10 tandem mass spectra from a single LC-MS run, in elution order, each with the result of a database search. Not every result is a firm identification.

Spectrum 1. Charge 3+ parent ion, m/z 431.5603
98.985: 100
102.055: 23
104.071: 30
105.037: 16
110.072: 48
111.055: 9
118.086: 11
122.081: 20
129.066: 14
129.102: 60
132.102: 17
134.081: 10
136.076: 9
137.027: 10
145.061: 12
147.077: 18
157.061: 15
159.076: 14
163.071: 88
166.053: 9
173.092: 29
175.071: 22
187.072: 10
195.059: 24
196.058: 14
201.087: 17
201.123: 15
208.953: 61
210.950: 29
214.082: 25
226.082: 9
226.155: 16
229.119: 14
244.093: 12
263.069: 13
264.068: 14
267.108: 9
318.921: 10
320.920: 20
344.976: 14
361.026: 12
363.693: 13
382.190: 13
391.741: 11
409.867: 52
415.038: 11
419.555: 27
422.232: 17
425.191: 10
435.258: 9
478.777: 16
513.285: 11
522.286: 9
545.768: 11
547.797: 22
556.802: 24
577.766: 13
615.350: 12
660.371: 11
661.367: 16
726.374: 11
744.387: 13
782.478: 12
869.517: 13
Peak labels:
y2: 163.071
b11-H2O++: 556.802
Imm-E: 102.055
b2: 226.155
b9++: 478.777
b8: 869.517
b7: 782.478
y2-H2O: 145.061
b7++: 391.741
b10-H2O++: 513.285
b10++: 522.286
b8++: 435.258
Rank 1: PKSKELVSSSSSG
How sure: probable
Next best: -
Elemental formula: C53H93N15O22 | Mass error: -2.2 ppm | Organism: Homo sapiens

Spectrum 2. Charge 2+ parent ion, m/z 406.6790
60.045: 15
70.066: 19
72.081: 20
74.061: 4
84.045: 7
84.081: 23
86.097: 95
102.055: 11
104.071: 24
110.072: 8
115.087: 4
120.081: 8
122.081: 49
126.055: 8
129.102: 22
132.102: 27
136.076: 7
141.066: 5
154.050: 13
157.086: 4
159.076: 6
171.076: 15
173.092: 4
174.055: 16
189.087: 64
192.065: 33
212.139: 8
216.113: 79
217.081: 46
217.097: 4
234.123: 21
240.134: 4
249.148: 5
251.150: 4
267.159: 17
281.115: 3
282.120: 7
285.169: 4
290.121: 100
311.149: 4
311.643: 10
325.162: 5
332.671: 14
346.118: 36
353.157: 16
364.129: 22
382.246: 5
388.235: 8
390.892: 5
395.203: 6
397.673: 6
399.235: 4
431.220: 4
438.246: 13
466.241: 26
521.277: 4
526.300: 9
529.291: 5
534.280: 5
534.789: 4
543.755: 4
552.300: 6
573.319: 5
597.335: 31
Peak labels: no ion series assigned
Rank 1: unassigned

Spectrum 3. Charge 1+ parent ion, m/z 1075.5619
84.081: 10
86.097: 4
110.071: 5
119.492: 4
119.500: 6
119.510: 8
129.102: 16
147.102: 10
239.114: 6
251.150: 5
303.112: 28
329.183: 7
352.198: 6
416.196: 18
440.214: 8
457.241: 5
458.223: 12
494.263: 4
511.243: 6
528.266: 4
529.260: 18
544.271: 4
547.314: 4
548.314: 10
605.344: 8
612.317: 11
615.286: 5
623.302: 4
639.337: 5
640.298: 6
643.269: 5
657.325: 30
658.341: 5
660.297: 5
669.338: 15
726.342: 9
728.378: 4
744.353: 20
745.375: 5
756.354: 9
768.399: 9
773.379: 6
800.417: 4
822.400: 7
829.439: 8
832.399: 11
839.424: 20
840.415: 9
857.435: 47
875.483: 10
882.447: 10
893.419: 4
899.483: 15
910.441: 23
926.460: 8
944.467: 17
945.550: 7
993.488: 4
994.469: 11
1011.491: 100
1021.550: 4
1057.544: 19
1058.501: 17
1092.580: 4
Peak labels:
prec-H2O: 1057.544
b9: 899.483
y9: 875.483
b9-NH3: 882.447
Imm-K-NH3: 84.081
Imm-L/I: 86.097
b5: 528.266
b8: 800.417
Rank 1: AEDVLSGKVSA
How sure: probable
Next best: -
Elemental formula: C45H78N12O18 | Mass error: -1.0 ppm | Organism: Homo sapiens

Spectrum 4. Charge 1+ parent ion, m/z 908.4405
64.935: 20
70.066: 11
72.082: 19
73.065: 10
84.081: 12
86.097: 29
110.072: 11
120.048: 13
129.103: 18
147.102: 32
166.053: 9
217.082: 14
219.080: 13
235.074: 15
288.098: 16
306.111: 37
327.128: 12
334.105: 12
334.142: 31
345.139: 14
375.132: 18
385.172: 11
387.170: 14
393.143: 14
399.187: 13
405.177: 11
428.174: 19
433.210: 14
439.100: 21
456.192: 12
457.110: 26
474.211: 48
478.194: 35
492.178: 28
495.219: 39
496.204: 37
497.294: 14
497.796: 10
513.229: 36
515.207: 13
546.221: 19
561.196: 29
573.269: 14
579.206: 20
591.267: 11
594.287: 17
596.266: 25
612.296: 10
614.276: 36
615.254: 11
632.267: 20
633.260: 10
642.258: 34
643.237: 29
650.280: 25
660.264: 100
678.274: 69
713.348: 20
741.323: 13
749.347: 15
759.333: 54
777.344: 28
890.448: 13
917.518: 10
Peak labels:
b7-H2O: 660.264
b7: 678.274
b8-H2O: 759.333
SAM(ox) internal: 306.111
b7-CH4SO: 614.276
M(ox)SV internal: 334.142
Imm-L/I: 86.097
b6-H2O: 561.196
b5: 492.178
b8: 777.344
a7: 650.280
b6: 579.206
b8-CH4SO: 713.348
Imm-V: 72.082
b5-CH4SO: 428.174
SAM(ox)-H2O internal: 288.098
a8: 749.347
SAM(ox)S internal: 393.143
M(ox)SVV internal: 433.210
b4: 345.139
b6-CH4SO: 515.207
b4-H2O: 327.128
AM(ox)SV internal: 405.177
Rank 1: GESAM(ox)SVVL
How sure: confident
Next best: -
Elemental formula: C37H65N9O15S | Mass error: +1.3 ppm | Organism: Homo sapiens

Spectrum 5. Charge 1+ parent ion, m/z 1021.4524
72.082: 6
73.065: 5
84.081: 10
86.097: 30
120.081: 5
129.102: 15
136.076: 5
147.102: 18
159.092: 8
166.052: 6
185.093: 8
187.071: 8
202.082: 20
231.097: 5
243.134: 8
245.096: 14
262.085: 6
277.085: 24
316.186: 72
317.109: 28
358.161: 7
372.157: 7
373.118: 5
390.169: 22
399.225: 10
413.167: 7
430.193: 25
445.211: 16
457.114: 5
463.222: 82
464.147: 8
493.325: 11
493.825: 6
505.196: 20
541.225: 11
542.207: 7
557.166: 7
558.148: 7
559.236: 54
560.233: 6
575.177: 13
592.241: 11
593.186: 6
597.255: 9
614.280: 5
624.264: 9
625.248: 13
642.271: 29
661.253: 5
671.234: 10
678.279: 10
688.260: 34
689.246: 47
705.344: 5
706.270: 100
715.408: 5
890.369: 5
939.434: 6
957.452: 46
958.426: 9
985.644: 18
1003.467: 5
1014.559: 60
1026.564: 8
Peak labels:
b6: 706.270
y4: 463.222
y3: 316.186
b5: 559.236
b6-NH3: 689.246
prec-CH4SO: 957.452
b6-H2O: 688.260
Imm-L/I: 86.097
b6-CH4SO: 642.271
b3: 317.109
b4: 430.193
EM(ox) internal: 277.085
LEM(ox) internal: 390.169
DLEM(ox) internal: 505.196
b2: 202.082
y4-H2O: 445.211
M(ox)P internal: 245.096
b5-H2O: 541.225
y4-CH4SO: 399.225
a6: 678.279
LE internal: 243.134
PS internal: 185.093
LEM(ox)-H2O internal: 372.157
b5-NH3: 542.207
DLE internal: 358.161
b4-NH3: 413.167
y6: 705.344
Rank 1: NSDLEM(ox)PSL
How sure: confident
Next best: -
Elemental formula: C41H68N10O18S | Mass error: +1.7 ppm | Organism: Homo sapiens

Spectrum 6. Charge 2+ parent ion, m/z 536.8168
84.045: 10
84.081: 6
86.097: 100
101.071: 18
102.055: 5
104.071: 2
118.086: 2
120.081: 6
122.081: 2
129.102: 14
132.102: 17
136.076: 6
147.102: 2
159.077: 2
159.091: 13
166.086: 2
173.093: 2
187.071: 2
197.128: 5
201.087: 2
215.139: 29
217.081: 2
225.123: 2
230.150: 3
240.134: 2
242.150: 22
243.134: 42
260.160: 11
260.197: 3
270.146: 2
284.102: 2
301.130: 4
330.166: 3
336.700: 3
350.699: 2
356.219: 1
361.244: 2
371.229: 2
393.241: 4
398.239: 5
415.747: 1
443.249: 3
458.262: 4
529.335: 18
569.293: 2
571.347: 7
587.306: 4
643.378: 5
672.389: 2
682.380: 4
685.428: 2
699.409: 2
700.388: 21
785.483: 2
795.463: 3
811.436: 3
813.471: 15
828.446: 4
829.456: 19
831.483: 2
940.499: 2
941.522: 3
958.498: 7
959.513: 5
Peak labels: no ion series assigned
Rank 1: unknown
Some peaks fit a peptide that may have been co-isolated: IEWNPATKL, charge 2, m/z 536.30; its peaks: y1 132.102, b2 243.134, y2 260.197, y3 361.244, y5 529.335, y6 643.378, y7 829.456, y8 958.498

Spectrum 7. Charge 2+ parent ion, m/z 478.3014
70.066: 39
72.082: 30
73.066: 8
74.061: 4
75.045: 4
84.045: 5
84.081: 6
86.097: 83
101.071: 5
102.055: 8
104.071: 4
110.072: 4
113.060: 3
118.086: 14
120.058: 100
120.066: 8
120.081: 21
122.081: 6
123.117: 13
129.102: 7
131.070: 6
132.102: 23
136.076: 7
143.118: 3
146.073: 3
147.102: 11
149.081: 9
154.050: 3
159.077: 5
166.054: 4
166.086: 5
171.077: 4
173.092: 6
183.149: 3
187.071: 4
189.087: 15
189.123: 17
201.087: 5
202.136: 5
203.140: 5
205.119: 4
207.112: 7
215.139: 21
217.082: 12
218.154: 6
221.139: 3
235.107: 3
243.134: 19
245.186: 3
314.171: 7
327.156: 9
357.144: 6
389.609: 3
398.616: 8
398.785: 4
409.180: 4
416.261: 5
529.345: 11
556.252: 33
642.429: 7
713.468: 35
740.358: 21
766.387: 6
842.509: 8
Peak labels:
Imm-L/I: 86.097
y6: 713.468
y1: 132.102
a2: 215.139
b2: 243.134
y4: 529.345
y7: 842.509
Imm-E: 102.055
b3: 314.171
y5: 642.429
y3: 416.261
Imm-Q: 101.071
Imm-E-H2O: 84.045
Rank 1: LEALIRQL
How sure: possible
Next best: LEALVARAI - unlikely; LEALQRII - unlikely
Another sequence also explains some of the peaks.

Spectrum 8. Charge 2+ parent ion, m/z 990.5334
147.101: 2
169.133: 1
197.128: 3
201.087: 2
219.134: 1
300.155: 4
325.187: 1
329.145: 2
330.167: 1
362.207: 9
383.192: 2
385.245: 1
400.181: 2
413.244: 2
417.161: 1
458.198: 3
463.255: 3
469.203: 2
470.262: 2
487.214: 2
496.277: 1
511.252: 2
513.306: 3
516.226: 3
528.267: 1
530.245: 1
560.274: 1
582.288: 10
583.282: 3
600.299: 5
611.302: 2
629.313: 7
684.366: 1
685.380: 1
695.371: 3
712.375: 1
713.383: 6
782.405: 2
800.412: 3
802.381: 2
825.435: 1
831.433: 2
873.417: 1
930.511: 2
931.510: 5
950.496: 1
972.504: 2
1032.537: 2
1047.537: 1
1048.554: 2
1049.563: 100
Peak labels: no ion series assigned
Rank 1: unidentified

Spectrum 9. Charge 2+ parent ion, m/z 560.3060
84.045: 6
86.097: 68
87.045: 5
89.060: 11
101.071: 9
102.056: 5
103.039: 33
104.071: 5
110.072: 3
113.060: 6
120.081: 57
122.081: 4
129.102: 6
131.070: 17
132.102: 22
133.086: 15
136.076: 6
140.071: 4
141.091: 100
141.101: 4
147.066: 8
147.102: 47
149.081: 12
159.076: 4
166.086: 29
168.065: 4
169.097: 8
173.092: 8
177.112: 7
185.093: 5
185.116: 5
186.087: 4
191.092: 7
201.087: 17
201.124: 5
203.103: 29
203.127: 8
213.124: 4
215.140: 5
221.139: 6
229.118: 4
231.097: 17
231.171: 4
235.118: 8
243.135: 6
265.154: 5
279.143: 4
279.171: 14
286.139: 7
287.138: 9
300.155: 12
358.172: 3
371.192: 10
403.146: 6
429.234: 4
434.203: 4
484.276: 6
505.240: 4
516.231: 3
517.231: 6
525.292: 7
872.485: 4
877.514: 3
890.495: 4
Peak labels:
Imm-L/I: 86.097
Imm-F: 120.081
y1: 132.102
b2: 201.087
y2: 279.171
b3: 300.155
b4: 371.192
Imm-Q: 101.071
TGQ internal: 287.138
a2: 173.092
Imm-E-H2O: 84.045
b5: 484.276
Imm-E: 102.056
TGQF internal: 434.203
ATGQ internal: 358.172
Rank 1: AEVALATGQFL
How sure: confident
Next best: -
Elemental formula: C51H82N12O16 | Mass error: +0.2 ppm | Organism: Homo sapiens

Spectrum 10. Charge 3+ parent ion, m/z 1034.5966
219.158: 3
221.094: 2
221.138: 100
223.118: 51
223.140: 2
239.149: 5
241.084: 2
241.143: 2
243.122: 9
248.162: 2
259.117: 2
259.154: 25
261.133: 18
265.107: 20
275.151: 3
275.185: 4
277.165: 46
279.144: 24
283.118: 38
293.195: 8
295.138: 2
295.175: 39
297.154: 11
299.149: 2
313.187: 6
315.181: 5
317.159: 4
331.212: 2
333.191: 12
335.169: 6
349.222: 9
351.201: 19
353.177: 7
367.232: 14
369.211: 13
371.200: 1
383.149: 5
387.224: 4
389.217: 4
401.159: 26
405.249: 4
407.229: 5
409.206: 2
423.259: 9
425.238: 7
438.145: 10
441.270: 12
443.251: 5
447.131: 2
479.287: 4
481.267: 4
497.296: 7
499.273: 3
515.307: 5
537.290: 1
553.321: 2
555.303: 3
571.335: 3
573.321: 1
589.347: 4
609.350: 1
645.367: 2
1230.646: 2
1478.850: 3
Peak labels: no ion series assigned
Rank 1: unassigned

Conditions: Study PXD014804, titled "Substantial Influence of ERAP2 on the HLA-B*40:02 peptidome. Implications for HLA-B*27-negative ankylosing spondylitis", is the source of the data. Sample: Homo sapiens. Experimental condition: strain: HMy2.C1R transfected with HLA-B*40:02; material: B lymphoblastoid cells; extract: HLA class I-bound peptides (W6/32 immunoaffinity, acid elution). The peptides went into the measurement without being digested by a protease. Fragment spectra were generated by HCD and measured on Q Exactive.